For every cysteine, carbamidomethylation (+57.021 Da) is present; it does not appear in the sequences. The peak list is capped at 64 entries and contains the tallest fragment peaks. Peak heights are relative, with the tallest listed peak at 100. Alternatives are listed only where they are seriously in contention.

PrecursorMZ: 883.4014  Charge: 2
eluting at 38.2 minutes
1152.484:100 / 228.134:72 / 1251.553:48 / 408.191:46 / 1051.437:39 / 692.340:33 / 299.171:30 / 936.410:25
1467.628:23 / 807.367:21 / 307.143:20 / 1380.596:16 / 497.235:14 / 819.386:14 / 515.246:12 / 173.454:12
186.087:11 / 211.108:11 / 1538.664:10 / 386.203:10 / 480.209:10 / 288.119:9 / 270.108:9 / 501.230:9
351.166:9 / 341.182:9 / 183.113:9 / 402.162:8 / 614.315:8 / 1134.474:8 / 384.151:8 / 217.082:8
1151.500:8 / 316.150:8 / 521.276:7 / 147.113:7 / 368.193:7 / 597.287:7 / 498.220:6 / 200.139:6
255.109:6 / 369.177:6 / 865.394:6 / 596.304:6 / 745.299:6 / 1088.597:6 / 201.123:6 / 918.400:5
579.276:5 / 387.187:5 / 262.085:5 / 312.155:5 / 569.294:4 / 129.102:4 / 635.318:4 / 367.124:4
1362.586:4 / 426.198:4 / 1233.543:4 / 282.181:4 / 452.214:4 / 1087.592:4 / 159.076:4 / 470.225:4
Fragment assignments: 147.113 -> y1 | 307.143 -> y2 | 408.191 -> y3 | 521.276 -> y4 | 635.318 -> y5 | 692.340 -> y6 | 807.367 -> y7 | 936.410 -> y8 | 1051.437 -> y9 | 1152.484 -> y10 | 1251.553 -> y11 | 1380.596 -> y12 | 1467.628 -> y13 | 1538.664 -> y14 | 228.134 -> b2 | 299.171 -> b3 | 386.203 -> b4 | 515.246 -> b5 | 614.315 -> b6 | 129.102 -> y1-H2O | 918.400 -> y8-H2O | 1134.474 -> y10-H2O | 1233.543 -> y11-H2O | 1362.586 -> y12-H2O | 211.108 -> b2-NH3 | 368.193 -> b4-H2O | 369.177 -> b4-NH3 | 497.235 -> b5-H2O | 498.220 -> b5-NH3 | 596.304 -> b6-H2O | 597.287 -> b6-NH3 | 200.139 -> a2 | 159.076 -> int AS | 183.113 -> int VT-H2O | 186.087 -> int NA | 201.123 -> int VT | 217.082 -> int SE | 262.085 -> int TC | 270.108 -> int ASE-H2O | 288.119 -> int ASE | 316.150 -> int SEV | 387.187 -> int ASEV | 402.162 -> int NASE
Ranked matches:
1) LNASEVTDEN[+0.9840]GNITCK, probability 99%
Mods: deamidation on N10 | Theoretical neutral mass: 1764.7836 Da | Share of listed intensity explained: 84% | Backbone bonds with an ion: 14 of 15 | Protein's organism: Sulfurospirillum multivorans | Precursor neutral mass: 1764.788 Da | Order taken from the database: L1-N2

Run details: Species in the dataset: Sulfurospirillum multivorans and Sulfurospirillum cavolei NBRC 109482. Sample conditions: material: cells; extract: crude extract, short SDS gel cleanup. The digestion used trypsin. Fragmentation was carried out by HCD, with Orbitrap Fusion as the instrument.